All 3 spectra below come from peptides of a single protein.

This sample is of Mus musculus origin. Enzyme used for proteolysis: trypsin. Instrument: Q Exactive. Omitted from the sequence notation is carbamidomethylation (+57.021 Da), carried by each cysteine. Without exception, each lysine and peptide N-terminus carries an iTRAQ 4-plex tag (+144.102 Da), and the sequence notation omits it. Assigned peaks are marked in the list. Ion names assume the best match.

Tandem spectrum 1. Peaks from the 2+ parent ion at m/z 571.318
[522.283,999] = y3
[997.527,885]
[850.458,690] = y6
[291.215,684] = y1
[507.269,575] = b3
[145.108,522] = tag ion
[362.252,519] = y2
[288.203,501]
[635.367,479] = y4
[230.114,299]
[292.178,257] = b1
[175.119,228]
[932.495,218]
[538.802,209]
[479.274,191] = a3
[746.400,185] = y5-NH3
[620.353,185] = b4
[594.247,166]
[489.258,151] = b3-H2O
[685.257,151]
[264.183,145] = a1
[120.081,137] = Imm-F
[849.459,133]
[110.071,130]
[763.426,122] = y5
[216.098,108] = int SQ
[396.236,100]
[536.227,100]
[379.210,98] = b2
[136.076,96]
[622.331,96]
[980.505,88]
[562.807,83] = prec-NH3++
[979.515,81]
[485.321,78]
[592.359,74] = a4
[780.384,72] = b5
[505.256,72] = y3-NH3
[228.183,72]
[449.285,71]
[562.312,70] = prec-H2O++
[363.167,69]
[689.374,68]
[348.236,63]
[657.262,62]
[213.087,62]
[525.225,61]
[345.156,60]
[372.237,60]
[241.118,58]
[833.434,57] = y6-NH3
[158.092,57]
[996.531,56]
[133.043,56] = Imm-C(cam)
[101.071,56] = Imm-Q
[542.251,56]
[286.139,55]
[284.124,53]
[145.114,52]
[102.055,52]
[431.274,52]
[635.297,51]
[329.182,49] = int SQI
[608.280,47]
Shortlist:
1) FSQICAK: secure, 99%

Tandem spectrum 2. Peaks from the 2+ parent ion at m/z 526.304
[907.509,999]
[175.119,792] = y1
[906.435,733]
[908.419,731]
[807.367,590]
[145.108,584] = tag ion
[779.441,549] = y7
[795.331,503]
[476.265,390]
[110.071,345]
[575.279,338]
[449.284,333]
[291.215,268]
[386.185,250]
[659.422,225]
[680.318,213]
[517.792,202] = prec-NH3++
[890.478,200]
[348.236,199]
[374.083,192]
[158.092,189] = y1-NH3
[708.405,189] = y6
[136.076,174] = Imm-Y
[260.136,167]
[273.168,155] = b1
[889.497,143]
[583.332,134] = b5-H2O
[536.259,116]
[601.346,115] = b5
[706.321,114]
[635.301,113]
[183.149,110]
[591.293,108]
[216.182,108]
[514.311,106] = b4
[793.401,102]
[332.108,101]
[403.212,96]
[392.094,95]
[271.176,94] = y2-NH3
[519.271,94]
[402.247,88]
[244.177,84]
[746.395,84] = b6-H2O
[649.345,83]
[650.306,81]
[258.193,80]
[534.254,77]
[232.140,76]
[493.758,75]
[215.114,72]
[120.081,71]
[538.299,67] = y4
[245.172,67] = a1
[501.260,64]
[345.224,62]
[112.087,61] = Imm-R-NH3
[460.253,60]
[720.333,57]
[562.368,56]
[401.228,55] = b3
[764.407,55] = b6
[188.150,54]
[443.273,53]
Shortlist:
1) QAGLSYIR: secure, 99%

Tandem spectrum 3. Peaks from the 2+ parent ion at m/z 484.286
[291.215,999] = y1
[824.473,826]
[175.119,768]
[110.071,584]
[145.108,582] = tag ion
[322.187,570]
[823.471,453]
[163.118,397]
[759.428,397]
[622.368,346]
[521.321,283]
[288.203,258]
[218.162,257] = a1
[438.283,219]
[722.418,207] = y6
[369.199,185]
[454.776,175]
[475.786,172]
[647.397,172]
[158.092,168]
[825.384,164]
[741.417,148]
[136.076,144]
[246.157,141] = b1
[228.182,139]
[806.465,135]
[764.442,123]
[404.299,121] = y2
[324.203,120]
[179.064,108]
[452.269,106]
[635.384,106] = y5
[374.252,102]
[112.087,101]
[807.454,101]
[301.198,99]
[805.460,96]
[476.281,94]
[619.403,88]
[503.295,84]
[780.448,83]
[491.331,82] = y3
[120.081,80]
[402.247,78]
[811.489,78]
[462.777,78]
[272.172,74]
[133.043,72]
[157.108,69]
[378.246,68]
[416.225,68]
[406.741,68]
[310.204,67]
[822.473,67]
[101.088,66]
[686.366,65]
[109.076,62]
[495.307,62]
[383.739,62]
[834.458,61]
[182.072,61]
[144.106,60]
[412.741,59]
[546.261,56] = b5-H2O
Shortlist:
1) TSGSSIK: secure, 99%

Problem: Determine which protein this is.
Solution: ATP synthase F(1) complex subunit epsilon, mitochondrial (Atp5f1e, P56382).

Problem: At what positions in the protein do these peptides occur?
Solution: QAGLSYIR (7-14), FSQICAK (15-21), TSGSSIK (38-44).

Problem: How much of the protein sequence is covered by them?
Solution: Sequence coverage is 42% (22 of 52 residues).